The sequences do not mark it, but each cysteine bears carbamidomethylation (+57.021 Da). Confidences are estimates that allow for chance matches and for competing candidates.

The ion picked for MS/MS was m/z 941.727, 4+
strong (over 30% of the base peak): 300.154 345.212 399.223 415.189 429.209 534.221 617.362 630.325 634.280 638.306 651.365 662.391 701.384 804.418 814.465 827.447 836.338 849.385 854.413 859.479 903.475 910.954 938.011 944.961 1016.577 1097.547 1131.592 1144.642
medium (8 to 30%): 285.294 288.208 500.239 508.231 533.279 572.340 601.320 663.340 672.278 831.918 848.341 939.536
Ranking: {"LGEVEYLVLDEADQMLAVGFEEAVESILENLPTK": "90%"}
Modifications: none
Elemental formula: C168H267N37O58S
Theoretical neutral mass: 3762.8801 Da
Matched intensity: 32%
Observed mass: 3762.879 Da
Peak labels:
300.154: b3
345.212: y3
399.223: b4
572.340: y5
701.384: y6
804.418: b7
814.465: y7
903.475: b8
1016.577: b9
1131.592: b10

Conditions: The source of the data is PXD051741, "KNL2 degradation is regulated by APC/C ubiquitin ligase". The sample was sourced from Arabidopsis thaliana. Sample conditions: extract: IgG bead affinity purification, in-gel tryptic digest. Peptides were produced with trypsin as the protease. Measured on maXis.